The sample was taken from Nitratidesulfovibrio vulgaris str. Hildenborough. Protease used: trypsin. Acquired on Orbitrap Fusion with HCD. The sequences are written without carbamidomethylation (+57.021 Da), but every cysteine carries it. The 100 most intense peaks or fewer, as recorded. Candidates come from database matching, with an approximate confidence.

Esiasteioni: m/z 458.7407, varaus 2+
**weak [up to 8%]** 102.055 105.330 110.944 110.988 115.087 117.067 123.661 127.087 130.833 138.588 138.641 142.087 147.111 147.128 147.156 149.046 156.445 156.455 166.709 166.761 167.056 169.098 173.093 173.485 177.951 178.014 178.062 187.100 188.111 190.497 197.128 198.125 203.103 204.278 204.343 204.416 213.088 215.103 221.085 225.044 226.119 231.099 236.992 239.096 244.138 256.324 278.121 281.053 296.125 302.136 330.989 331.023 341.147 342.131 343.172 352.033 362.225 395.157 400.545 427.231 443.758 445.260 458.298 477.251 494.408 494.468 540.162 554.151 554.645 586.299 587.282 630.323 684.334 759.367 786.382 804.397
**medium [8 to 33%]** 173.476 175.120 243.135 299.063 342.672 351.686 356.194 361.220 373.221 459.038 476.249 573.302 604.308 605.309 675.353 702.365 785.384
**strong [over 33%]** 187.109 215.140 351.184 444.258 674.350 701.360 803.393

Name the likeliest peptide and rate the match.
1. IETEAPTR: 99%

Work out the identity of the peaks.
102.055 immonium E
169.098 internal AP
175.120 y1
203.103 internal ET-CO
213.088 internal ET-H2O
215.140 a2
231.099 internal ET
243.135 b2
244.138 b2 M+1
302.136 internal TEA
356.194 y3-NH3
373.221 y3
427.231 y4-NH3
444.258 y4
445.260 y4 M+1
573.302 y5
674.350 y6
675.353 y6 M+1
785.384 y7-H2O
786.382 y7-H2O M+1
803.393 y7
804.397 y7 M+1
Likely interfering peptide: DVPQDSVR/2 at m/z 458.23, with b2 215.103, y3 361.220, y4 476.249, y5 604.308, y6 701.360